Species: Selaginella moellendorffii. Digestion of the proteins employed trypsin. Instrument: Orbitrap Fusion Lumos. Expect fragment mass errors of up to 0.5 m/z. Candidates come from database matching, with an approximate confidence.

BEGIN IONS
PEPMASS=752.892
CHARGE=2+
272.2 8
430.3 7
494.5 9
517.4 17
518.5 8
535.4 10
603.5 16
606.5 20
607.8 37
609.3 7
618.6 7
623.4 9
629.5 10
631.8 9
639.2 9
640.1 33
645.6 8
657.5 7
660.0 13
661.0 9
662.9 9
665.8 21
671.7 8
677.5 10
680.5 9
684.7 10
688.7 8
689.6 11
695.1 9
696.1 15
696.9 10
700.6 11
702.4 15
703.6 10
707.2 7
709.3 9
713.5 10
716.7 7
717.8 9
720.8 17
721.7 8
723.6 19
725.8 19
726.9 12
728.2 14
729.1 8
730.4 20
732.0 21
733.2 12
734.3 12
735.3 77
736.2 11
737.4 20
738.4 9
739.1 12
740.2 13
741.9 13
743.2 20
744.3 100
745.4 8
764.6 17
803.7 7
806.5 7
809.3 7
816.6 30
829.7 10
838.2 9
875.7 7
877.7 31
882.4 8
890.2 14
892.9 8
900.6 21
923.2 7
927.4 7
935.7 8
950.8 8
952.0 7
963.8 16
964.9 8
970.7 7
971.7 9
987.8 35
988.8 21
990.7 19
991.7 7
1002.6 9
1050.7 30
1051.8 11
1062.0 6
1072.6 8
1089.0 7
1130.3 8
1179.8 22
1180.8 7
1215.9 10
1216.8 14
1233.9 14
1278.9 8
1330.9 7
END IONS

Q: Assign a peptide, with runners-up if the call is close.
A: LLVESFNGQSGTPR
Confidence: almost certain

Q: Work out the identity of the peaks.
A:
y4 430.3
y5 517.4
y12^2 640.1
y6 645.6
b6-H2O 671.7
b6 689.6
y7 702.4
prec-H2O^2 744.3
b7 803.7
y8 816.6
y9 963.8
y9 iso1 964.9
b9-H2O 970.7
b9-NH3 971.7
y10 1050.7
y10 iso1 1051.8
y11 1179.8
y11 iso1 1180.8
b12-NH3 1216.8
b12 1233.9
y12 1278.9
b13 1330.9

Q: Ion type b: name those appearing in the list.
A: b6, b7, b12 and b13.